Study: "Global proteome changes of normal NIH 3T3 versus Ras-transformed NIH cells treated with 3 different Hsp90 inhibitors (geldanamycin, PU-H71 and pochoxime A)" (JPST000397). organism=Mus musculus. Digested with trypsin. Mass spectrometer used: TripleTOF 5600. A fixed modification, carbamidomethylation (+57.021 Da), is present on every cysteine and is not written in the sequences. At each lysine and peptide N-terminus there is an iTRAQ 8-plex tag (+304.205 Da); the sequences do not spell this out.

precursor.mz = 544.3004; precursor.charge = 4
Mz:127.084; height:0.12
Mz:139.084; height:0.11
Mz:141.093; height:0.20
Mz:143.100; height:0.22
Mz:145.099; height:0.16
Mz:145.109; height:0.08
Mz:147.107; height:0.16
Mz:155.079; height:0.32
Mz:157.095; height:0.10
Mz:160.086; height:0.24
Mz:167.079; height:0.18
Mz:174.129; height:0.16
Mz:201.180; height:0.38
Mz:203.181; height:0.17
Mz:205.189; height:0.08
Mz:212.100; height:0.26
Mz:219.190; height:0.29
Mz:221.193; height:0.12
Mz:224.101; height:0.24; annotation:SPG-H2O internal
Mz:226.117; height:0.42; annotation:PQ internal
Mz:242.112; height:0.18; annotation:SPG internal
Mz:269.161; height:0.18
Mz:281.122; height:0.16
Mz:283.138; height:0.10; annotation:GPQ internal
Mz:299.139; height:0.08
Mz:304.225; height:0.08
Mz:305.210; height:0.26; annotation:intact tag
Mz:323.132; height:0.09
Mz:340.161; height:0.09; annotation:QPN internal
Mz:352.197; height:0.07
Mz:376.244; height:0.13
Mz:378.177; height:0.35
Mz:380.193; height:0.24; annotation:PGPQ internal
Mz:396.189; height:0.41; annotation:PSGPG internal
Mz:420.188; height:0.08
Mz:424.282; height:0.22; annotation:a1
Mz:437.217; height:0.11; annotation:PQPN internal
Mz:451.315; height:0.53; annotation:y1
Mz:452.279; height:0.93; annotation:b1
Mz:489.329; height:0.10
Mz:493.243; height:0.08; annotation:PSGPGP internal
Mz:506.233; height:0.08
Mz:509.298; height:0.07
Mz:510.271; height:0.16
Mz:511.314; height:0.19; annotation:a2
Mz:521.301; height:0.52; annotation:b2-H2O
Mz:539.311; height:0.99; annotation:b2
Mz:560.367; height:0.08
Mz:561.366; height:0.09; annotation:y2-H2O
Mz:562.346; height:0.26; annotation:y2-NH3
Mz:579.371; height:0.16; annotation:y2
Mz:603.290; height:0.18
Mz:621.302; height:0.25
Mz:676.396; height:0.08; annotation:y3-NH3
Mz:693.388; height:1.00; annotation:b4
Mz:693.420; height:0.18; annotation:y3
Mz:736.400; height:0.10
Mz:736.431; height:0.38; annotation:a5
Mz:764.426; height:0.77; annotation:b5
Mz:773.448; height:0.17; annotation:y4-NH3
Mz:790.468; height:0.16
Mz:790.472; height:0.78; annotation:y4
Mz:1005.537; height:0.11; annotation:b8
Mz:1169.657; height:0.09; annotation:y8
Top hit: FSPGAPSGPGPQPNQK
Confidence in the match: firm, 99%
PTMs: only the fixed ones | Molecular formula: C83[13C]14H152N26[15N]2O28 | Error: -0.7 ppm | Matched intensity: 63% | Backbone bonds with an ion: 9 of 15 | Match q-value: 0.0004 | Taxon: Mus musculus | Precursor neutral mass: 2173.172 Da | Order not shown by the fragments: P3-G4, P6-G8, P9-Q12